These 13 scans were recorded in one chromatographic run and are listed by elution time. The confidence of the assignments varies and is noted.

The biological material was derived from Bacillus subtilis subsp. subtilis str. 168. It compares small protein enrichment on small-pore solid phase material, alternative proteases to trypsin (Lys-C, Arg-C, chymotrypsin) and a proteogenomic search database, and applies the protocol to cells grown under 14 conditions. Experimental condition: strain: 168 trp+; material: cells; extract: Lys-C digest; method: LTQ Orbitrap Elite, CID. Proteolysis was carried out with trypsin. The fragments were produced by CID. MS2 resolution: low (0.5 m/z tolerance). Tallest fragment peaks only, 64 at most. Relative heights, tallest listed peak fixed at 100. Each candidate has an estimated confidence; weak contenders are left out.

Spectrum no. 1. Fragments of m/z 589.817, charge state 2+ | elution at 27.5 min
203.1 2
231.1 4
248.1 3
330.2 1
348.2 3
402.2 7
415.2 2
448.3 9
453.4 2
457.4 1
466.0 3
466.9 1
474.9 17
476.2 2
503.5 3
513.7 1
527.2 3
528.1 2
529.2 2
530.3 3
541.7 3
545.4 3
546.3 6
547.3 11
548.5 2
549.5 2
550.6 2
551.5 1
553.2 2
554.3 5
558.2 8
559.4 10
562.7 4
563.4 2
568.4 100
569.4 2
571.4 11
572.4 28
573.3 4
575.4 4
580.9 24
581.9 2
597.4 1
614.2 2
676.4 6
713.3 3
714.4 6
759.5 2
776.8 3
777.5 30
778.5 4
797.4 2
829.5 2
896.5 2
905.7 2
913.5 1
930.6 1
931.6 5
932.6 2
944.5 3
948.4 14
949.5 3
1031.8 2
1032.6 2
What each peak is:
mz,ion
248.1,y2 +TK
448.3,y4 +TV
547.3,y5 +V
676.4,y6 +E
777.5,y7 +T
948.4,y8 +K[Carbamyl]
474.9,y8²⁺
231.1,b2 +TE
402.2,b3 +K[Carbamyl]
529.2,y5-H2O
713.3,b6-H2O
714.4,b6-NH3
580.9,precursor-H2O²⁺
548.5,y5 iso1
778.5,y7 iso1
949.5,y8 iso1
Likeliest peptide: TEK[Carbamyl]TEVTVTK (85%)
Molecular formula: C49H87N13O20 | Observed mass: 1177.619 Da | Order not shown by the fragments: T1-E2, T7-V8, T9-K10

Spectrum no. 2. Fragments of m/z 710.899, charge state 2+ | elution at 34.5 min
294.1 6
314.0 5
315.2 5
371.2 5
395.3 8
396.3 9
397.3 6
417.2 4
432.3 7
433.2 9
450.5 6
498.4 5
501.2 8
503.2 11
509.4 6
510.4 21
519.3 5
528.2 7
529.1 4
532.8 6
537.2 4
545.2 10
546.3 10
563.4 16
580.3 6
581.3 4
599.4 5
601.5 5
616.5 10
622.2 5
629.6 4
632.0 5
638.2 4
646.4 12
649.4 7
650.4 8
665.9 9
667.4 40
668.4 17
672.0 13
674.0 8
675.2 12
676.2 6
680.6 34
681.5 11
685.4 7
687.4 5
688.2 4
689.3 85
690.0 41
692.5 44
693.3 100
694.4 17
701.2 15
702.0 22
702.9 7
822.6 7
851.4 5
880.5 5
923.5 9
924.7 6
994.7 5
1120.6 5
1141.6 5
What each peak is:
mz,ion
417.2,y3 +K[Carbamyl]VK
685.4,y6 +NPG
923.5,y8 +TH
994.7,y9 +A
646.4,y12²⁺ +AII
498.4,b5
599.4,b6 +T
702.0,precursor-H2O²⁺
924.7,y8 iso1
Likeliest peptide: EAIIATHNPGK[Carbamyl]VK (25%); else EAIIATHNPGKVK[Carbamyl] (5%)
Observed mass: 1419.783 Da

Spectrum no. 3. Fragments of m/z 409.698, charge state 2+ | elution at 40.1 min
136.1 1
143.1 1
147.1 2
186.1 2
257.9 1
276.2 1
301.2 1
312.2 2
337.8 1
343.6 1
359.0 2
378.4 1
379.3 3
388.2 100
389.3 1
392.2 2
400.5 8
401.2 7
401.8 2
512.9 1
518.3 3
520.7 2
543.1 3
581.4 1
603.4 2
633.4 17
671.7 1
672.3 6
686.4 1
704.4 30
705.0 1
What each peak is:
mz,ion
147.1,y1 +K
276.2,y2 +E
518.3,y4 +EL
633.4,y5 +D
704.4,y6 +A
186.1,b2 +[Carbamyl]-AA
672.3,b6
400.5,precursor-H2O²⁺
Likeliest peptide: [Carbamyl]-AADELEK (85%)
Molecular formula: C33H55N9O15 | Observed mass: 817.381 Da | Order not shown by the fragments: E4-L5

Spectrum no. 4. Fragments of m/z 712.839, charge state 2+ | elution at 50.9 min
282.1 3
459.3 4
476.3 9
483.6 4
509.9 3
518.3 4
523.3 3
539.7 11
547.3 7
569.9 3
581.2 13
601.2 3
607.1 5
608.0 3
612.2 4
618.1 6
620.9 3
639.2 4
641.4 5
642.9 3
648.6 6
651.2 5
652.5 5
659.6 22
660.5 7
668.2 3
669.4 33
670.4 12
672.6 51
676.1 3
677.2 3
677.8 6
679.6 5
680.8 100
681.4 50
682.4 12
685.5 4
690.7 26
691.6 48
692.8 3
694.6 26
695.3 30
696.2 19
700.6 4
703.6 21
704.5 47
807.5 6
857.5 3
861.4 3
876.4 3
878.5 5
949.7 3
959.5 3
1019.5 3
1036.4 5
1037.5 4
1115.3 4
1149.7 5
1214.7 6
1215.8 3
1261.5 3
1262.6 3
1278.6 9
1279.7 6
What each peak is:
mz,ion
476.3,y4
547.3,y5 +A
807.5,y7 +M[Oxidation]I
539.7,y9²⁺ +RD
618.1,b5
878.5,b7 +M[Oxidation]I
1036.4,b9 +AS
1149.7,b10 +L
1278.6,b11 +E
459.3,y4-NH3
601.2,b5-NH3
861.4,b7-NH3
1019.5,b9-NH3
1261.5,b11-NH3
703.6,precursor-H2O²⁺
1037.5,b9 iso1
1262.6,b11-NH3 iso1
1279.7,b11 iso1
Likeliest peptide: [Carbamyl]-STDRDM[Oxidation]IASLEK (35%)
Observed mass: 1423.663 Da

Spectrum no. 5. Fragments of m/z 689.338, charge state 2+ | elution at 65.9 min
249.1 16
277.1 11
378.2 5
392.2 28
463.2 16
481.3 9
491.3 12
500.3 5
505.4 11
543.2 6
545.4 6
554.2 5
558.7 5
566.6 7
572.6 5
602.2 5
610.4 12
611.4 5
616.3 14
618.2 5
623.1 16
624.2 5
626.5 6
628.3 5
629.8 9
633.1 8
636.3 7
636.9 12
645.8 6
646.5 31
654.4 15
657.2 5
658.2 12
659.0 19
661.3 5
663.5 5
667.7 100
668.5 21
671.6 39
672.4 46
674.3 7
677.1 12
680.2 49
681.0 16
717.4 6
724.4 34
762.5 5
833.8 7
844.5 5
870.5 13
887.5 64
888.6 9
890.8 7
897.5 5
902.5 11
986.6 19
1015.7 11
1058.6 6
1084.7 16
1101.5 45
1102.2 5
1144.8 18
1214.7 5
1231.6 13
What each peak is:
mz,ion
481.3,y3 +YK[Carbamyl]K
610.4,y4 +E
724.4,y5 +N
887.5,y6 +Y
986.6,y7 +V
1101.5,y8 +D
277.1,b2 +LY
392.2,b3 +D
491.3,b4 +V
654.4,b5 +Y
897.5,b7 +NE
1231.6,b9 +YK[Carbamyl]
616.3,b9²⁺
870.5,y6-NH3
636.3,b5-H2O
1214.7,b9-NH3
249.1,a2
626.5,a5
680.2,precursor-H2O²⁺
611.4,y4 iso1
888.6,y6 iso1
Likeliest peptide: LYDVYNEYK[Carbamyl]K (90%)
Molecular formula: C64H92N14O20 | Observed mass: 1376.661 Da | Order not shown by the fragments: L1-Y2, Y8-K9

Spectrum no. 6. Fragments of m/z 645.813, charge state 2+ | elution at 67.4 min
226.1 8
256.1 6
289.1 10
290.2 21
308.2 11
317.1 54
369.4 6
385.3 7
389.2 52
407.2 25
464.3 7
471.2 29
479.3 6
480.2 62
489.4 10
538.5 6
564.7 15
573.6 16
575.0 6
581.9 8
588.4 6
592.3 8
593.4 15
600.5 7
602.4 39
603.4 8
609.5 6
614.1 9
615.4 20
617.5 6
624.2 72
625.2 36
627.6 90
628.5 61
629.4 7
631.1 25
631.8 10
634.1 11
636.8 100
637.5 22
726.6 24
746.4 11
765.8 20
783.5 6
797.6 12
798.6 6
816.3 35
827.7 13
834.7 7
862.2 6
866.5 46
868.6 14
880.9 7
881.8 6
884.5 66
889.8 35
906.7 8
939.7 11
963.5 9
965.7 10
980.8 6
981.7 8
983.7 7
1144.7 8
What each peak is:
mz,ion
726.6,y6
827.7,y7 +T
884.5,y8 +G
983.7,y9 +V
308.2,b2 +[Carbamyl]-TY
407.2,b3 +V
464.3,b4 +G
981.7,b9
1144.7,b10 +Y
290.2,b2-H2O
389.2,b3-H2O
963.5,b9-H2O
636.8,precursor-H2O²⁺
Likeliest peptide: [Carbamyl]-TYVGTTDTVYK (80%)
Observed mass: 1289.611 Da

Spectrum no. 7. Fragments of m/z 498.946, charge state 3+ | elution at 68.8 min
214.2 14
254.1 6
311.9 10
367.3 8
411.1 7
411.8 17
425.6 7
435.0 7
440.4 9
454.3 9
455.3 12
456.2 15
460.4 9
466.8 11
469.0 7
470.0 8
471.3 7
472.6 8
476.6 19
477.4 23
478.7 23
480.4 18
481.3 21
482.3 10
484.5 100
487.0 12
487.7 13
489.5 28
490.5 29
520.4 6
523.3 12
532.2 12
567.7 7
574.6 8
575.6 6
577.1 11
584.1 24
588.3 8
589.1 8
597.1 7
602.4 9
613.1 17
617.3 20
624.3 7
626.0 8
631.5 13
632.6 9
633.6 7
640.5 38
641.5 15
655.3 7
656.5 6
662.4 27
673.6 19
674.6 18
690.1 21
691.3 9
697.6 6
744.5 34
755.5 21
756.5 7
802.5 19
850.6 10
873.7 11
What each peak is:
mz,ion
489.5,y4
602.4,y5 +L
673.6,y6 +A
802.5,y7 +E
873.7,y8 +A
487.0,y9²⁺ +V
613.1,y11²⁺ +DH
523.3,b4
311.9,b5²⁺ +V
411.8,b7²⁺ +AE
Likeliest peptide: [Carbamyl]-VKDHVAEALQTLK (80%)
Observed mass: 1493.816 Da

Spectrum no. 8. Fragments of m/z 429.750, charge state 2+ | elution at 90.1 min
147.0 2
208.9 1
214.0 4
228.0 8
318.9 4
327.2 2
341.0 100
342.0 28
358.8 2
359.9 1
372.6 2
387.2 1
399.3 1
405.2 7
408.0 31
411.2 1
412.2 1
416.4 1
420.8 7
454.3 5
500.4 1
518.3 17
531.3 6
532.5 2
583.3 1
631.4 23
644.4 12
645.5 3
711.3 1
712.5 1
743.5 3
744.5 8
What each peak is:
mz,ion
405.2,y3 +EEK
518.3,y4 +L
631.4,y5 +L
744.5,y6 +I
228.0,b2 +[Carbamyl]-AI
454.3,b4 +LL
583.3,b5 +E
420.8,precursor-H2O²⁺
Likeliest peptide: [Carbamyl]-AILLEEK (90%)
Molecular formula: C38H67N9O13 | Observed mass: 857.485 Da | Order not shown by the fragments: E6-K7

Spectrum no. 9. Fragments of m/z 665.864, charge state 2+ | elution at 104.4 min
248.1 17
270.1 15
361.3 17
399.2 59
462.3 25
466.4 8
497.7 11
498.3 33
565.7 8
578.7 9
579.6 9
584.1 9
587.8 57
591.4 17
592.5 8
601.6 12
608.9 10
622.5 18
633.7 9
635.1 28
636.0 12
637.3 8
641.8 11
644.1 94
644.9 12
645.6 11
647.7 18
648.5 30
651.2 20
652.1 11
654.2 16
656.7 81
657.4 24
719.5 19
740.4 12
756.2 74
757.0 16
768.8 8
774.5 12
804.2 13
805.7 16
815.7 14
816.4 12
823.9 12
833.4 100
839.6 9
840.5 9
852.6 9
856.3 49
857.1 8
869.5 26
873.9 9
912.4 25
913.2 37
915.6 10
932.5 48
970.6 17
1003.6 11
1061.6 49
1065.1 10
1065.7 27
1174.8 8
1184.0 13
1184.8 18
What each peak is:
mz,ion
248.1,y2 +TK
361.3,y3 +I
462.3,y4 +T
591.4,y5 +E
719.5,y6 +Q
833.4,y7 +N
932.5,y8 +V
1061.6,y9 +E
1174.8,y10 +L
587.8,y10²⁺
270.1,b2 +[Carbamyl]-LL
399.2,b3 +E
498.3,b4 +V
740.4,b6 +NQ
869.5,b7 +E
970.6,b8 +T
1184.8,b10 +IT
1065.7,b9-H2O
656.7,precursor-H2O²⁺
592.5,y5 iso1
Likeliest peptide: [Carbamyl]-LLEVNQETITK (85%)
Molecular formula: C57H99N15O21 | Observed mass: 1329.713 Da | Order not shown by the fragments: none

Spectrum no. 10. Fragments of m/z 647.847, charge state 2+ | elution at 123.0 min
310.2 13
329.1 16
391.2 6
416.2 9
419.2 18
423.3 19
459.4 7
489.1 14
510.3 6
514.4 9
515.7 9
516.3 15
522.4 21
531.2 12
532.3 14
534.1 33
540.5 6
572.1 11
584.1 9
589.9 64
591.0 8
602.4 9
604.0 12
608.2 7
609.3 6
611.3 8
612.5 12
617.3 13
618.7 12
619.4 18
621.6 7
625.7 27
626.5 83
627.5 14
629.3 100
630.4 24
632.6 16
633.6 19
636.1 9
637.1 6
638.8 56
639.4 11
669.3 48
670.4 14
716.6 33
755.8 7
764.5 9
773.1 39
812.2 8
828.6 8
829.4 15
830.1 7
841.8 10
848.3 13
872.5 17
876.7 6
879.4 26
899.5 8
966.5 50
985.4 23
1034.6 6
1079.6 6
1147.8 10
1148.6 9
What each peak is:
mz,ion
310.2,y2 +YK
423.3,y3 +I
522.4,y4 +V
764.5,y6 +IE
879.4,y7 +D
966.5,y8 +S
1079.6,y9 +L
540.5,y9²⁺
329.1,b3 +[Carbamyl]-TAL
416.2,b4 +S
531.2,b5 +D
872.5,b8 +IEV
985.4,b9 +I
638.8,precursor-H2O²⁺
Likeliest peptide: [Carbamyl]-TALSDIEVIYK (85%)
Molecular formula: C58H95N13O20 | Observed mass: 1293.679 Da | Order not shown by the fragments: T1-A2, I6-E7, Y10-K11

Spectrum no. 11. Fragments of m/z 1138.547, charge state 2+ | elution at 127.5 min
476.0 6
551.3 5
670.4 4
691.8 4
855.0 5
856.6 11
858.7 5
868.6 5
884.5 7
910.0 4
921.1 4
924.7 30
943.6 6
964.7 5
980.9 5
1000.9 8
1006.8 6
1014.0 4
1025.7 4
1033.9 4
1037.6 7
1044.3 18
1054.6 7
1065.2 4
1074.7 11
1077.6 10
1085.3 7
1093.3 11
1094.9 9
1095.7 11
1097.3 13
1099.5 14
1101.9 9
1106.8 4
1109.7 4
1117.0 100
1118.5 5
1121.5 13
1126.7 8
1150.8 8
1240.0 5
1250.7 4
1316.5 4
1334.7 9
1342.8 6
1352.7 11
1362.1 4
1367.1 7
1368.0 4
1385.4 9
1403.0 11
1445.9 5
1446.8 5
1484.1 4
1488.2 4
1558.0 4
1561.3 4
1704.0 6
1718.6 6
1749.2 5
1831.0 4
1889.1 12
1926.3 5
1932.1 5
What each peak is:
mz,ion
551.3,y5
924.7,y8 +PIY
1025.7,y9 +T
1126.7,y10 +T
1240.0,y11 +I
1403.0,y12 +Y
1037.6,b8
1150.8,b9 +I
1352.7,b11 +TT
1889.1,b15
1109.7,y10-NH3
856.6,b7-H2O
1334.7,b11-H2O
Likeliest peptide: [Carbamyl]-PQENNTFYITTPIYYPSGK (35%)
Observed mass: 2275.079 Da

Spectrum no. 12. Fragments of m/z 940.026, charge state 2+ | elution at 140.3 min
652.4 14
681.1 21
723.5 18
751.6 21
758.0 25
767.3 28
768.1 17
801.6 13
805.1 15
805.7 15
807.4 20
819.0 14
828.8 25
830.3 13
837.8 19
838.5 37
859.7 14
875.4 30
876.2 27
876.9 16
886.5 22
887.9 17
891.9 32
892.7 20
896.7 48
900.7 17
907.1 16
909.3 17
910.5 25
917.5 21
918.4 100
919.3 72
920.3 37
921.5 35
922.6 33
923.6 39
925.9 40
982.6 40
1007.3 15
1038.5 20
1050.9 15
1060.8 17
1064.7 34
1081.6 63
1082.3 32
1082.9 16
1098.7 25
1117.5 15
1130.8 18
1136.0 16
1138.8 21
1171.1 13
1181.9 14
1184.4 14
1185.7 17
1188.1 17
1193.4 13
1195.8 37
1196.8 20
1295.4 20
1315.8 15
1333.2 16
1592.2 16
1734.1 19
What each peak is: none made
Likeliest peptide: no confident match
Observed mass: 1878.037 Da

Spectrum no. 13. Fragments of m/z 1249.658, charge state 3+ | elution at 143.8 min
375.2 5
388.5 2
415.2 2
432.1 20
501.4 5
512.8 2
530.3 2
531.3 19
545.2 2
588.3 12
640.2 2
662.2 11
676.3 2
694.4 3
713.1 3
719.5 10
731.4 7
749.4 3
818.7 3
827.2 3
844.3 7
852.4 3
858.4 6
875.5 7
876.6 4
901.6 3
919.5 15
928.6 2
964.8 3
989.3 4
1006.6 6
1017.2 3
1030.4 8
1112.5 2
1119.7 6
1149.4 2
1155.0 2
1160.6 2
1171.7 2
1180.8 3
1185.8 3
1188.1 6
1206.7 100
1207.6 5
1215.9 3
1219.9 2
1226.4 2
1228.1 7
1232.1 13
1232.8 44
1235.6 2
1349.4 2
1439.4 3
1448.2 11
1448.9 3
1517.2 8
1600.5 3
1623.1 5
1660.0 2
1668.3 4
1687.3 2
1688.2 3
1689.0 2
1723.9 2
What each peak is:
mz,ion
375.2,y3 +VEK
432.1,y4 +G
1448.2,y27²⁺
1668.3,y31²⁺
852.4,b8
1623.1,b30²⁺
415.2,y4-NH3
1206.7,a12
Likeliest peptide: LAVQSTDHPTALVLTRQN[Deamidated]LPTIDQTSEEALAGVEK (45%); else LAVQSTDHPTALVLTRQ[Deamidated]NLPTIDQTSEEALAGVEK (20%); else LAVQSTDHPTALVLTRQNLPTIDQ[Deamidated]TSEEALAGVEK (10%)
Observed mass: 3745.952 Da